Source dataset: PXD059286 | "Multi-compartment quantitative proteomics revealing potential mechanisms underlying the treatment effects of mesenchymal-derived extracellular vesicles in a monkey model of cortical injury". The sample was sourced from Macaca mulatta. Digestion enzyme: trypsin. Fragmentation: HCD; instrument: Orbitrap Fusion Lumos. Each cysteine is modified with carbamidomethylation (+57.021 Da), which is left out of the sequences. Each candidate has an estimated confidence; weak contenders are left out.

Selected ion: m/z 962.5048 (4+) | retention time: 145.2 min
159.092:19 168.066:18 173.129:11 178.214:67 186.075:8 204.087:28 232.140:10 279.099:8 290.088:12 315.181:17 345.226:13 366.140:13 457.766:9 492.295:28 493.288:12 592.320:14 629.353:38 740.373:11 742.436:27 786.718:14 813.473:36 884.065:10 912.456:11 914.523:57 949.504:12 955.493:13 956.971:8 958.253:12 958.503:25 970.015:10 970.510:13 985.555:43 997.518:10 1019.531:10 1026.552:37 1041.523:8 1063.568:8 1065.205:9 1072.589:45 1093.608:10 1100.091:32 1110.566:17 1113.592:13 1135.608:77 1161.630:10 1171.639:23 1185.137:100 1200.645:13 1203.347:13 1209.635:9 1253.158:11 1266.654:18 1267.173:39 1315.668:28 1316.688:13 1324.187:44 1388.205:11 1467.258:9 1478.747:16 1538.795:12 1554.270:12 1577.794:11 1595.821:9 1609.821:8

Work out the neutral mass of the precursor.
The expression (m/z − 1.00728) × 4 evaluates to 3845.990 Da.

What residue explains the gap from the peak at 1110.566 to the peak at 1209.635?
Here the gap is 99.069, a match for valine (V) with its residue mass of 99.068.

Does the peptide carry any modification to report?
Yes, report cyclisation to pyroglutamate on the N-terminus.

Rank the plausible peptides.
- (pyro)-QLNRPEFLEVTLDRPFLFAVYDQSATALHFLGR (high)

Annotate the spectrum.
y2 (232.14); y3 (345.23); y4 (492.30); y5 (629.35); y5++ (315.18); y6 (742.44); y7 (813.47); y8 (914.52); y8++ (457.77); y9 (985.56); y9++ (493.29); y10 (1072.59); y11 (1200.65); y12 (1315.67); y13 (1478.75); y14 (1577.79); b5 (592.32); b9 (1110.57); b10 (1209.64); b13 (1538.80); b16++ (970.02); b17++ (1026.55); b18++ (1100.09); b19++ (1135.61); b20++ (1185.14); b21++ (1266.65); b22++ (1324.19); b23++ (1388.21); b25++ (1467.26); b28++ (1609.82); y18-H2O++ (1019.53); prec-NH3++++ (958.25); internal YD (279.10); prec-NH3++++ isotope (958.50); b16++ isotope (970.51)

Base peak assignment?
m/z 1185.137 is due to b20++, that is, the first 20 residues (QLNRPEFLEVTLDRPFLFAV), charge 2+.

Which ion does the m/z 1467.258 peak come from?
m/z 1467.258 represents b25++, namely the first 25 residues (QLNRPEFLEVTLDRPFLFAVYDQSA), charge 2+.

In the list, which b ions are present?
b5, b9, b10, b13, b16, b17, b18, b19, b20, b21, b22, b23, b25 and b28.

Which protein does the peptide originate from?
Angiotensinogen (AGT, G7MFR4), residues 445 to 477.